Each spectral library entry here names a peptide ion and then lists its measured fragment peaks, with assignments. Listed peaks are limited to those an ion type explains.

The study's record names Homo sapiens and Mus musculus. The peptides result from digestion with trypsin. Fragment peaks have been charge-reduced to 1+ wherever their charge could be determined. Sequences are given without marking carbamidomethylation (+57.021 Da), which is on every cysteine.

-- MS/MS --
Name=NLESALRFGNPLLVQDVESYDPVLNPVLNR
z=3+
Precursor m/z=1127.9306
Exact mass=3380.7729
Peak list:
101.071; 0.031 imm(Q)
120.081; 0.019 imm(F)
136.075; 0.042 imm(Y)
169.133; 0.034 int PV-CO
175.118; 0.065 y1
183.148; 0.032 int PL-CO
197.128; 0.020 int PV
200.138; 0.070 a2
211.143; 0.017 int PL
228.134; 0.099 b2
244.092; 0.039 int QD
289.160; 0.115 y2
324.226; 0.018 int PLL
343.159; 0.136 int VQD
357.176; 0.031 b3
402.244; 0.114 y3
424.253; 0.039 int PVLN
442.229; 0.020 int VQDV
444.208; 0.018 b4
456.243; 0.036 int LVQD
472.200; 0.055 int QDVE
515.239; 0.017 b5
568.820; 0.018 y10 2+
598.365; 0.532 y5
600.302; 0.076 b11 2+
648.339; 0.042 b12-NH3 2+
666.378; 0.061 int PLLVQD
712.406; 0.264 y6
713.398; 0.297 b13 2+
784.432; 0.112 b7
825.487; 0.193 y7
826.951; 0.028 b15 2+
884.472; 0.074 b16 2+
931.488; 0.057 b8
988.510; 0.049 b9
989.528; 0.024 b18-H2O 2+
1021.612; 1.000 y9
1033.533; 0.018 b19-NH3 2+
1085.540; 0.018 b10-NH3
1102.557; 0.628 b10
1119.598; 0.018 y10-NH3
1136.634; 0.473 y10
1140.606; 0.037 y20 2+
1284.701; 0.076 a12
1299.702; 0.292 y11
1312.693; 0.363 b12
1386.730; 0.328 y12
1408.748; 0.057 b13-NH3
1425.783; 0.339 b13
1515.774; 0.250 y13
1524.847; 0.484 b14
1614.829; 0.032 y14
1652.883; 0.020 b15
1729.876; 0.095 y15
1750.904; 0.049 b16-NH3
1857.964; 0.063 y16
1866.973; 0.070 b17
1996.012; 0.029 b18
Confidence: 0.99

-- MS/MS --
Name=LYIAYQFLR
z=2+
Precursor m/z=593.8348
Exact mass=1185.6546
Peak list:
101.070; 0.079 imm(Q)
120.080; 0.420 imm(F)
136.075; 0.835 imm(Y)
175.118; 0.208 y1
249.158; 0.726 a2
277.154; 0.638 b2
390.236; 0.084 b3
435.267; 0.071 y3
563.331; 0.104 y4
726.387; 0.457 y5
797.425; 0.894 y6
910.509; 1.000 y7
1073.578; 0.095 y8
Confidence: 0.99

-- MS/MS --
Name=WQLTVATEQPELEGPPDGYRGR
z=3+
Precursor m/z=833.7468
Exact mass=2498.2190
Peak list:
101.071; 0.018 imm(Q)
102.055; 0.018 imm(E)
136.075; 0.030 imm(Y)
159.091; 0.215 imm(W)
173.127; 0.013 int TV-CO
187.143; 0.011 int LT-CO
201.122; 0.012 int TV
215.137; 0.014 int LT
242.148; 0.013 int QL
287.148; 0.021 a2
298.116; 0.126 b2-NH3
315.143; 0.232 b2
411.197; 0.011 b3-NH3
428.226; 0.048 b3
512.251; 0.015 b4-NH3
529.269; 0.016 b4
608.319; 0.081 y5
974.470; 0.043 y9
1442.689; 0.072 y13
1570.746; 0.048 y14
1699.790; 0.060 y15
1800.841; 0.193 y16
1871.873; 0.423 y17
1970.946; 0.284 y18
2071.990; 0.614 y19
2167.046; 0.064 y20-H2O
2185.073; 1.000 y20
2295.104; 0.039 y21-H2O
2296.107; 0.199 y21-NH3
2313.124; 0.097 y21
Confidence: 0.99